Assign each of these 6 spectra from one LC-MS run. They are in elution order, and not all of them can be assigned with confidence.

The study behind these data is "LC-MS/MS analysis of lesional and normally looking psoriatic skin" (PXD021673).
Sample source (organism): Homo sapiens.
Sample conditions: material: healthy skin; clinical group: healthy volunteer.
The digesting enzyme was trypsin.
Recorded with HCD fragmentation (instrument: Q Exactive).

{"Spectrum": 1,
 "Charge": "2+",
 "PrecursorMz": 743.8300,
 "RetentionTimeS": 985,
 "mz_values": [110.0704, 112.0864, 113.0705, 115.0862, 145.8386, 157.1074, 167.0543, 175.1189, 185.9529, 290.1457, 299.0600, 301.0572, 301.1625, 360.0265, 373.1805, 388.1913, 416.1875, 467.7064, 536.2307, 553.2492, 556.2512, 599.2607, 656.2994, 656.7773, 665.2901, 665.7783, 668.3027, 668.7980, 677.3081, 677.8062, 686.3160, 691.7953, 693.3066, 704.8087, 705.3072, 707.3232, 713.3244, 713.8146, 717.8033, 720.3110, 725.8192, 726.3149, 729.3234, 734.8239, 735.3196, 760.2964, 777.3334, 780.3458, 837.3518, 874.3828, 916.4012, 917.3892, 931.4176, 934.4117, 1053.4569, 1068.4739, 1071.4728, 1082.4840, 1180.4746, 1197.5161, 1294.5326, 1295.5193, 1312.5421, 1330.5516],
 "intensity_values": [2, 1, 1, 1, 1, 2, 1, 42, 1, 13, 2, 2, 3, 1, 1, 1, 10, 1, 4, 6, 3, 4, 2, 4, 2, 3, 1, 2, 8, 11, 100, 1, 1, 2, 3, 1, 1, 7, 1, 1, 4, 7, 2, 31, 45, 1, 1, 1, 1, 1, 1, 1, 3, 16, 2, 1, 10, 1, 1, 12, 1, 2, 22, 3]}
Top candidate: DGSRHPGSHHEDR
Conf.: secure
Mods: none; Calculated monoisotopic mass: 1485.6457 Da; Precursor error: -0.2 ppm; Organism: Homo sapiens
Ion assignments: 175.1189 (y1), 290.1457 (y2), 556.2512 (y4), 693.3066 (y5), 780.3458 (y6), 837.3518 (y7), 934.4117 (y8), 467.7064 (y8^2+), 1071.4728 (y9), 686.3160 (y12^2+), 416.1875 (b4), 553.2492 (b5), 707.3232 (b7), 931.4176 (b9), 1068.4739 (b10), 1197.5161 (b11), 599.2607 (b11^2+), 1312.5421 (b12), 656.7773 (b12^2+), 157.1074 (y1-18), 916.4012 (y8-18), 917.3892 (y8-17), 1053.4569 (y9-18), 677.3081 (y12-18^2+), 677.8062 (y12-17^2+), 777.3334 (b8-17), 1294.5326 (b12-18), 1295.5193 (b12-17), 388.1913 (a4), 734.8239 (parent-18^2+), 735.3196 (parent-17^2+), 301.1625 (int. GSR), 110.0704 (H immonium), 112.0864 (R-17 immonium)

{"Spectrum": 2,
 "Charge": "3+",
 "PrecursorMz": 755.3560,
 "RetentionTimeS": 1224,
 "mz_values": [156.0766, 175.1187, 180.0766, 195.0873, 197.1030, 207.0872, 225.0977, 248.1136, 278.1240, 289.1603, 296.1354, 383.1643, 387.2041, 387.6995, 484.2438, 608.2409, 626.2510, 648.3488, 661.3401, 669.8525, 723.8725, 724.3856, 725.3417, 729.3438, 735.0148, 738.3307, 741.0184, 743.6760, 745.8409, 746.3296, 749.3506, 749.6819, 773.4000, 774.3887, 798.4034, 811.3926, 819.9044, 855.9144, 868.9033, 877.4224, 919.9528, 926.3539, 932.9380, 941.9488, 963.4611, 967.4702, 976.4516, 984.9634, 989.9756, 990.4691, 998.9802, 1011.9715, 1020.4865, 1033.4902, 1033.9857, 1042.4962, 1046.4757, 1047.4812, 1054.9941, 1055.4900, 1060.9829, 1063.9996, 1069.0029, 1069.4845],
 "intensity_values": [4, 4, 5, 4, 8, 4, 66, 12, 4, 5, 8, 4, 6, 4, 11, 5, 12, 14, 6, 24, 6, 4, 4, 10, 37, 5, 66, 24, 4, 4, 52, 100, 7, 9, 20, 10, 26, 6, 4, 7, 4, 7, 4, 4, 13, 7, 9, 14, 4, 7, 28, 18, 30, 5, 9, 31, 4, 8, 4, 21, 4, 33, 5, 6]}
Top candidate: no confident match

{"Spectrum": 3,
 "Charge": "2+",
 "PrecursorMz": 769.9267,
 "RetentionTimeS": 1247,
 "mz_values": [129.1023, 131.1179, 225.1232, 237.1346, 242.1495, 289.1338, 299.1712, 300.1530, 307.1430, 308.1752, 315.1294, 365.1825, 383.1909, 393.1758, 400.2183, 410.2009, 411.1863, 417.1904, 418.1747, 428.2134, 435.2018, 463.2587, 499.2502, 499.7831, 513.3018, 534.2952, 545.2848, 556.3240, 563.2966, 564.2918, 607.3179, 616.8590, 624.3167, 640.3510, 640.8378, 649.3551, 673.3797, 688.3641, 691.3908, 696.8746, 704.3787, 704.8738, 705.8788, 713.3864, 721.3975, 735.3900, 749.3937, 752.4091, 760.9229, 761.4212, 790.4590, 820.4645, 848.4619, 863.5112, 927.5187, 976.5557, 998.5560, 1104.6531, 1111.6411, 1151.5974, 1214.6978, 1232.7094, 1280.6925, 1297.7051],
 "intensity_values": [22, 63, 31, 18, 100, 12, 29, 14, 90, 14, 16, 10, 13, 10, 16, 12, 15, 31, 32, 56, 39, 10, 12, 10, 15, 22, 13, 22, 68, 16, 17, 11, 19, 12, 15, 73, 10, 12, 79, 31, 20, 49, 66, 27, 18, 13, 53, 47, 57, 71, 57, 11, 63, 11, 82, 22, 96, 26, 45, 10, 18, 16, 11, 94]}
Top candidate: LQGEIAHVKKQC[+57.0215]K
Conf.: secure
Mods: carbamidomethylation on C12; Calculated monoisotopic mass: 1537.8399 Da; Precursor error: -0.7 ppm; Organism: Homo sapiens
Ion assignments: 307.1430 (y2), 435.2018 (y3), 563.2966 (y4), 691.3908 (y5), 790.4590 (y6), 927.5187 (y7), 998.5560 (y8), 499.7831 (y8^2+), 1111.6411 (y9), 556.3240 (y9^2+), 1297.7051 (y11), 649.3551 (y11^2+), 713.3864 (y12^2+), 242.1495 (b2), 299.1712 (b3), 428.2134 (b4), 749.3937 (b7), 848.4619 (b8), 976.5557 (b9), 1104.6531 (b10), 1232.7094 (b11), 616.8590 (b11^2+), 696.8746 (b12^2+), 129.1023 (y1-18), 289.1338 (y2-18), 417.1904 (y3-18), 418.1747 (y3-17), 545.2848 (y4-18), 640.3510 (y11-18^2+), 640.8378 (y11-17^2+), 704.3787 (y12-18^2+), 704.8738 (y12-17^2+), 225.1232 (b2-17), 410.2009 (b4-18), 411.1863 (b4-17), 1214.6978 (b11-18), 688.3641 (b12-17^2+), 400.2183 (a4), 721.3975 (a7), 820.4645 (a8), 760.9229 (parent-18^2+), 237.1346 (int. HV), 300.1530 (int. GEI), 315.1294 (int. QGE), 761.4212 (parent-18^2+ 13C)

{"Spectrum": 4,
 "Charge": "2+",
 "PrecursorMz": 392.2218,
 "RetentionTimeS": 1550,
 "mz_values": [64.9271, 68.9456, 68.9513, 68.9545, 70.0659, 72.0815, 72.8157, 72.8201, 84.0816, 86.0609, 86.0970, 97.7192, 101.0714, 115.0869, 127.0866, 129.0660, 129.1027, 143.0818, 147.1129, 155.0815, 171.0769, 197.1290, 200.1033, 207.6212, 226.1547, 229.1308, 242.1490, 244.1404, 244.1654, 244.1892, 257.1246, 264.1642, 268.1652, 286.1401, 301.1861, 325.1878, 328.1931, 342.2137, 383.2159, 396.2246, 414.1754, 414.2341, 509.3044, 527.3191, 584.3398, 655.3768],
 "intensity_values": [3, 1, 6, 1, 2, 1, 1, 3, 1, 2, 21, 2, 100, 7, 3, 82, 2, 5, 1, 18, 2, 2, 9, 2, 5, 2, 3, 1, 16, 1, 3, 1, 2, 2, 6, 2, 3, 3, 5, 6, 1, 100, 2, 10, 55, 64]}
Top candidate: GAPGVTGPK
Conf.: outside chance
Ion assignments: 147.1129 (y1), 244.1654 (y2), 301.1861 (y3), 655.3768 (y7), 328.1931 (y7^2+), 129.0660 (b2), 129.1027 (y1-18), 226.1547 (y2-18), 242.1490 (y5-18^2+), 101.0714 (a2), 383.2159 (parent-18^2+), 127.0866 (int. PG-28), 155.0815 (int. PG), 325.1878 (int. APGV), 70.0659 (P immonium), 72.0815 (V immonium), 84.0816 (K-17 immonium)

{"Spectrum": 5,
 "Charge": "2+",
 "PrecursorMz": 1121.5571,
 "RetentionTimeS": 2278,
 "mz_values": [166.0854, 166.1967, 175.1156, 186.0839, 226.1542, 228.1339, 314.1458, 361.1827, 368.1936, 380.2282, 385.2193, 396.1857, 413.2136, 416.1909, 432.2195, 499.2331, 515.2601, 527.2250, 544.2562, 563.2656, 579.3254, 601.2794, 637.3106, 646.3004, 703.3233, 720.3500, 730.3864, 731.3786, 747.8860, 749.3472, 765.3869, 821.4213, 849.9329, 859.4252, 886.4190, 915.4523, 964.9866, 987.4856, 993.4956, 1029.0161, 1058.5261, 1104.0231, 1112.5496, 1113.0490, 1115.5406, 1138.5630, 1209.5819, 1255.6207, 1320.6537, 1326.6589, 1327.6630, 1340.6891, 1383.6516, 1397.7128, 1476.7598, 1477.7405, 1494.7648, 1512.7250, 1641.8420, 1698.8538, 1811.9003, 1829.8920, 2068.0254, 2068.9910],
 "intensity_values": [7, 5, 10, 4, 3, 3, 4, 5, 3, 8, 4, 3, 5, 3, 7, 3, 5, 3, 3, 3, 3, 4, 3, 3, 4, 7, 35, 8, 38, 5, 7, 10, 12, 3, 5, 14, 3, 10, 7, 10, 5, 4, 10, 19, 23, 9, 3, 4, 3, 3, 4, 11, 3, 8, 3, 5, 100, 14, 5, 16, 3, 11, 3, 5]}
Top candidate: GQAGVMGFPGPKGAAGEP[+15.9949]GKAGER
Conf.: secure
Mods: oxidation on P18; Calculated monoisotopic mass: 2241.0960 Da; Precursor error: +1.6 ppm; Organism: Homo sapiens
Ion assignments: 361.1827 (y3), 432.2195 (y4), 730.3864 (y7), 859.4252 (y8), 987.4856 (y10), 1058.5261 (y11), 1115.5406 (y12), 1340.6891 (y14), 1397.7128 (y15), 1494.7648 (y16), 747.8860 (y16^2+), 1641.8420 (y17), 821.4213 (y17^2+), 1698.8538 (y18), 849.9329 (y18^2+), 1829.8920 (y19), 915.4523 (y19^2+), 964.9866 (y20^2+), 993.4956 (y21^2+), 1029.0161 (y22^2+), 314.1458 (b4), 413.2136 (b5), 544.2562 (b6), 601.2794 (b7), 1255.6207 (b14), 1326.6589 (b15), 1512.7250 (b17), 1476.7598 (y16-18), 1477.7405 (y16-17), 1811.9003 (y19-18), 396.1857 (b5-17), 527.2250 (b6-17), 385.2193 (a5), 1112.5496 (parent-18^2+), 1113.0490 (parent-17^2+), 226.1542 (int. PK), 228.1339 (int. AGV), 380.2282 (int. PGPK), 1327.6630 (b15 13C)

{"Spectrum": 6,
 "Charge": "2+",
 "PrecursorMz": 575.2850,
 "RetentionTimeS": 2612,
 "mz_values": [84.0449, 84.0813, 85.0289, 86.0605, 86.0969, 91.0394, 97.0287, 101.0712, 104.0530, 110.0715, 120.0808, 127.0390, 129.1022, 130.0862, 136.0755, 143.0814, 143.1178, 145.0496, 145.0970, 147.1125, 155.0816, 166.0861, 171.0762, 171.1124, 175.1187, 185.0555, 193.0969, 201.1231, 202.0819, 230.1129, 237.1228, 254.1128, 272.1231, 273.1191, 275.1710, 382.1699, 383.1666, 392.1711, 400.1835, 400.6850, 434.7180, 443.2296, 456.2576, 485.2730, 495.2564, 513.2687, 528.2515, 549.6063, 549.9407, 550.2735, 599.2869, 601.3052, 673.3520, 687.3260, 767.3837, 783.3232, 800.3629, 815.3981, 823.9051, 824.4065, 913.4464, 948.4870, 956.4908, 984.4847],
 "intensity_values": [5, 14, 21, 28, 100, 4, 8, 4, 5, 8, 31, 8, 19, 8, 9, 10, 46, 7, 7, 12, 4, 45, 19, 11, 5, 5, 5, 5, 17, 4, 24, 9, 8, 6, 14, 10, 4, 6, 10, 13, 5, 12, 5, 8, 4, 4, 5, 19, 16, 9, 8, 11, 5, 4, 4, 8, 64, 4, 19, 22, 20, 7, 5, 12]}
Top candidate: unassigned